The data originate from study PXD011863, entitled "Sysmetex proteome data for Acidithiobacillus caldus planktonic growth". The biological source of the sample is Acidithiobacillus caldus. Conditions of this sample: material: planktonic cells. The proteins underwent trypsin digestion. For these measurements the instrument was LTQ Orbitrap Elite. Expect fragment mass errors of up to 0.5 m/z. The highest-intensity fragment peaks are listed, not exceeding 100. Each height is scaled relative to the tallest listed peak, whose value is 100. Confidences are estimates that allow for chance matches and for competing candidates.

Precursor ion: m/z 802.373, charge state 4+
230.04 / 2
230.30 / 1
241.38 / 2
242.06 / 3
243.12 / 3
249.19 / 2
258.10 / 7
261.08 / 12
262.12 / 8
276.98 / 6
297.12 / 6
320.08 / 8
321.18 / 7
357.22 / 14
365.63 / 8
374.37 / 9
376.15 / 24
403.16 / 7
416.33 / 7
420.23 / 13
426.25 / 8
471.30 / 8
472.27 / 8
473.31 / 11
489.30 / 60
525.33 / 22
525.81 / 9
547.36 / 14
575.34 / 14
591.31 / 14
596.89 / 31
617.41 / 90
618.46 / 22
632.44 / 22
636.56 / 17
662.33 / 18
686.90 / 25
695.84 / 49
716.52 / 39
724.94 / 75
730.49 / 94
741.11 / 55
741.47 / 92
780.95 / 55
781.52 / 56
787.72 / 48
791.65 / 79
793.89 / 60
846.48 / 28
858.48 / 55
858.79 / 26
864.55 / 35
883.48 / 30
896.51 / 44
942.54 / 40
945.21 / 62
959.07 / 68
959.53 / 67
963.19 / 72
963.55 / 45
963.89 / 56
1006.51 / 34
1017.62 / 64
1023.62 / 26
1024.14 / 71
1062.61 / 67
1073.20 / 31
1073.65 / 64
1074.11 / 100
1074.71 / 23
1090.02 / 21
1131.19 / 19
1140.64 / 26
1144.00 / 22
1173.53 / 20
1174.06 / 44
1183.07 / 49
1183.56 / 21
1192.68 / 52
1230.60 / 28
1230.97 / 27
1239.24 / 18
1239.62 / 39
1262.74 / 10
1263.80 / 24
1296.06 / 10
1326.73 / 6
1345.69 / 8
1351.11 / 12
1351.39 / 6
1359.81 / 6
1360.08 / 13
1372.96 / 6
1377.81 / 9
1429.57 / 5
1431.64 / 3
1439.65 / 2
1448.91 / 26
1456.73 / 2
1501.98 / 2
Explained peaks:
730.49 y6+
617.41 y5+
963.19 y26+++
489.30 y4+
896.51 y24+++
376.15 y3+
618.46 y5+ 13C
1183.56 b10+
1173.53 b21-H2O++
1239.24 b22++
1360.08 b24++
1262.74 y11-NH3+
1296.06 b23++
471.30 y4-H2O+
320.08 b2+
Peptide candidates:
1. (carb)-FESNFNTQATNRNTDGSTDYGILQINSR [0.30]
Precursor neutral mass: 3205.463 Da